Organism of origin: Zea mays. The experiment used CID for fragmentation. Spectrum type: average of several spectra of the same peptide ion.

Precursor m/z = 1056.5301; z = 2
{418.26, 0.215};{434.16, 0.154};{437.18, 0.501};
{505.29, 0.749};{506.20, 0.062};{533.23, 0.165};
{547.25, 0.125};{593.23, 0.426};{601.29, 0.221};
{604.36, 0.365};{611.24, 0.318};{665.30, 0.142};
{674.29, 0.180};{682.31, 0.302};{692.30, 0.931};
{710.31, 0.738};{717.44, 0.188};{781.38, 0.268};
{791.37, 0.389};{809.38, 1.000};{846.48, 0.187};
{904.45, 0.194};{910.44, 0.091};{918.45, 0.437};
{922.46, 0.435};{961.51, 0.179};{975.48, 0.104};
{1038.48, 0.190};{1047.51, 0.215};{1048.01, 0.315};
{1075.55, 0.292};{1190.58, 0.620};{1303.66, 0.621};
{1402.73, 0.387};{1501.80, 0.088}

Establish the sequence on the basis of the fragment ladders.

The precursor at m/z 1056.5301, charge 2+, has a neutral mass of 2111.046 Da.

Stepping through the y ions from the C-terminus, beginning from water plus a proton (19.018):
y? 418.26: +399.24 = a stretch that the mass alone does not identify
y? 505.29: +87.03 = S
y? 604.36: +99.07 = V
y? 717.44: +113.08 = L/I
y? 846.48: +129.04 = E
y? 961.51: +115.03 = D
y? 1075.55: +114.04 = N
y? 1190.58: +115.03 = D
y? 1303.66: +113.08 = L/I
y? 1402.73: +99.07 = V
y? 1501.80: +99.07 = V
What is left from the last y ion to MH+: 610.25 = a stretch that the mass alone does not identify

b series, reading in from the N-terminus, initial value a proton (1.007):
b? 437.18: +436.17 = a stretch that the mass alone does not identify
b? 611.24: +174.06 = a gap, perhaps A + C, or S + S
b? 710.31: +99.07 = V
b? 809.38: +99.07 = V
b? 922.46: +113.08 = L/I

These singly charged ions give only part of the sequence: {436.17}{174.06}VVLDNDELVS{399.24}. Read L as L or I.

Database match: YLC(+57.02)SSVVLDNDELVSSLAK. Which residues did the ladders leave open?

The gap of 436.17 is YLC(+57.02), calculated 436.178.
The gap of 174.06 is SS, calculated 174.064.
The gap of 399.24 is SLAK, calculated 399.248.
The peptide's calculated mass is 2111.046 Da.

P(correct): 0.99
Identified fragments:
  418.26 y4
  434.16 int(C(+57.02)SSV)
  437.18 b3
  505.29 y5
  506.20 b4-H2O
  593.23 b5-H2O
  604.36 y6
  611.24 b5
  682.31 a6
  692.30 b6-H2O
  710.31 b6
  717.44 y7
  781.38 a7
  791.37 b7-H2O
  809.38 b7
  846.48 y8
  904.45 b8-H2O
  918.45 y17²⁺
  922.46 b8
  961.51 y9
  1047.51 precursor-H2O²⁺
  1048.01 precursor-NH3²⁺
  1075.55 y10
  1190.58 y11
  1303.66 y12
  1402.73 y13
  1501.80 y14